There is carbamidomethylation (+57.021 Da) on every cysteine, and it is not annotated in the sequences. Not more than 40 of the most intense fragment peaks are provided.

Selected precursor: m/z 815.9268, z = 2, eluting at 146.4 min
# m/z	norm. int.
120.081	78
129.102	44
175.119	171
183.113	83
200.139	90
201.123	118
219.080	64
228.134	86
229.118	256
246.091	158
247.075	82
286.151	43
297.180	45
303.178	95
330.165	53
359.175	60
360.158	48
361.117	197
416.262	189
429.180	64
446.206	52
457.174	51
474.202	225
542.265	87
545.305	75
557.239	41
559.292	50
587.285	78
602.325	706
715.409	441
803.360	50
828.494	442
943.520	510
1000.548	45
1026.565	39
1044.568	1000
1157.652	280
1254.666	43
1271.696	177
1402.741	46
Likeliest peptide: IDMNLTDLLGELQR (confidence 0.99)
Modified residues: none
Chemical formula: C69H119N19O24S
Precursor error: -0.3 ppm
Share of listed intensity explained: 92%
Protein match: Protein transport protein SEC23 (sec23a, A0A8P4FZ68)
Protein positions: 235-248
Neutral mass: 1629.839 Da
Peak annotations: y1 at 175.119, NL-CO internal at 200.139, a2 at 201.123, DM-CO internal at 219.080, NL internal at 228.134, b2 at 229.118, MN internal at 246.091, DM internal at 247.075, y2-NH3 at 286.151, y2 at 303.178, LTD internal at 330.165, MNL internal at 359.175, b3 at 360.158, DMN internal at 361.117, y3 at 416.262, a4 at 446.206, b4-NH3 at 457.174, b4 at 474.202, y4 at 545.305, a5 at 559.292, b5 at 587.285, y5 at 602.325, y6 at 715.409, b7 at 803.360, y7 at 828.494, y8 at 943.520, y9-H2O at 1026.565, y9 at 1044.568, y10 at 1157.652, y11-NH3 at 1254.666, y11 at 1271.696, y12 at 1402.741

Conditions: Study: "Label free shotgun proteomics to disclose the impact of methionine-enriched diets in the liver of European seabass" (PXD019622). Origin (species): Dicentrarchus labrax. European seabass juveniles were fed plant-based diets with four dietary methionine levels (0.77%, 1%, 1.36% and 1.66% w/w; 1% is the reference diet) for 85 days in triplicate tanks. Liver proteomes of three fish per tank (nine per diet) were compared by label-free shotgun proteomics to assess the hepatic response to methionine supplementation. Sample details: material: liver; time: 85 days of feeding. Peptides were generated by digestion with trypsin. Spectrometer: Q Exactive.